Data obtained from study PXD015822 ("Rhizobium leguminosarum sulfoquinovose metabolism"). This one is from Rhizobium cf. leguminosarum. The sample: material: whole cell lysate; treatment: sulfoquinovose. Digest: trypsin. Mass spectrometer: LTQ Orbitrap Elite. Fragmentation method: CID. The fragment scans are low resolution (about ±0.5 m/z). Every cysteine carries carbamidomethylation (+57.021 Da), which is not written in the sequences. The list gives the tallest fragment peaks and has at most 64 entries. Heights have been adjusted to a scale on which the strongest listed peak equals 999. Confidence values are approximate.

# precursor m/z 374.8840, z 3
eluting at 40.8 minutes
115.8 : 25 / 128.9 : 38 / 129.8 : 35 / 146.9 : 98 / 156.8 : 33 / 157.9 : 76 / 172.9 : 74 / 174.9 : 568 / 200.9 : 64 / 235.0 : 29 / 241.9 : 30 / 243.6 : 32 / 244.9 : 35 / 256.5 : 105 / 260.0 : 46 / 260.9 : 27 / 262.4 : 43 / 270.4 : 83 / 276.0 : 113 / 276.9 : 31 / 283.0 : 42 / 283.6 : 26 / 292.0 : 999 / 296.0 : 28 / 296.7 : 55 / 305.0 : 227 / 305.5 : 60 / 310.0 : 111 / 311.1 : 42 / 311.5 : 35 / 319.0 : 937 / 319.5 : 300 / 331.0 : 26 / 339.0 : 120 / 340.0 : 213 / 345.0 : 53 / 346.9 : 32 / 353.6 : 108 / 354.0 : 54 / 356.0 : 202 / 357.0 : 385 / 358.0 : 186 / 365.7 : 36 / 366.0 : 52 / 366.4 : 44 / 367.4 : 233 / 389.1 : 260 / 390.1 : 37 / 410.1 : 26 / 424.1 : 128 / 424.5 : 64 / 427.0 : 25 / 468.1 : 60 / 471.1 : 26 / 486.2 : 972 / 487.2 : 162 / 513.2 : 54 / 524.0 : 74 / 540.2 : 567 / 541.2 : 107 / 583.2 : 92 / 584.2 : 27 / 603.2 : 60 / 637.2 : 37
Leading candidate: AFHALPPLTR (very high)
Modifications: none
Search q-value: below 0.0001
Order not fixed by the main ion series: A1-H3
Fragment assignments:
y1 174.9
b2-H2O 200.9
b5++ 270.4
y2 276.0
y5++ 292.0
b6-H2O++ 310.0
b6++ 319.0
b3 356.0
b7++ 367.4
y3 389.1
y3 isotope 390.1
b8++ 424.1
b4 427.0
y4 486.2
y4 isotope 487.2
b5 540.2
b5 isotope 541.2
y5 583.2
y5 isotope 584.2
b6 637.2